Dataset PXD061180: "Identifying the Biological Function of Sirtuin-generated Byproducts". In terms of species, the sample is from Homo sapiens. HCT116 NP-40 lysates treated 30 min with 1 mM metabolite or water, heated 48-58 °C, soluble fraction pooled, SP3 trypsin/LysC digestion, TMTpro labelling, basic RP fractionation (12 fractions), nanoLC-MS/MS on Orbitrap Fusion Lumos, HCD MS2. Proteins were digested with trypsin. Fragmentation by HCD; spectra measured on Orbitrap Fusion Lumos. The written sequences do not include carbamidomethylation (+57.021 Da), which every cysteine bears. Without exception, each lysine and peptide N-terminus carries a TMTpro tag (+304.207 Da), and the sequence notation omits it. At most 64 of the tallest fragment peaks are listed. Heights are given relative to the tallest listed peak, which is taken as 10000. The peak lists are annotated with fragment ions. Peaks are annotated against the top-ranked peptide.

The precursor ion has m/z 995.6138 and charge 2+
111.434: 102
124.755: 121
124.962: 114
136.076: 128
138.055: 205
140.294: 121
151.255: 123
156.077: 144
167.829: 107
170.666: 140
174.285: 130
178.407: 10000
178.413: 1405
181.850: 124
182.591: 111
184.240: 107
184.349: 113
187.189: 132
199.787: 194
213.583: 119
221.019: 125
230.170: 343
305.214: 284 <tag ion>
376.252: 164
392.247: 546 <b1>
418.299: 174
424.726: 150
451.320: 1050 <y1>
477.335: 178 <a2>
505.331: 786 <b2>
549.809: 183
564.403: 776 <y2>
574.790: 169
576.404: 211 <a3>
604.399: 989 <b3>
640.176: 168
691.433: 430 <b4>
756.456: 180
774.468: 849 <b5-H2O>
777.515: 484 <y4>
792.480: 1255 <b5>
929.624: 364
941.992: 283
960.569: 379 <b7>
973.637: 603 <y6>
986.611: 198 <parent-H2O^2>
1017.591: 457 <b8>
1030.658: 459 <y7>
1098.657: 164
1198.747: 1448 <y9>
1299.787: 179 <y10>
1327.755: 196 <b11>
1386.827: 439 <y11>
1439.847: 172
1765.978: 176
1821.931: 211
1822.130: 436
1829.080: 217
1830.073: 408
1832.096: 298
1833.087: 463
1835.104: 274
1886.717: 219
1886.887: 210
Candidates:
1. SLVSTPAGPVNVLK | high, 99%
Chemical formula: C78[13C]14H158N18[15N]4O25
Theoretical neutral mass: 1989.2120 Da
Mass error: +0.5 ppm
Explained intensity: 39%
Bonds covered: 11 of 13
Protein's organism: Homo sapiens
Neutral mass: 1989.213 Da
Order not shown by the fragments: P6-A7, P9-V10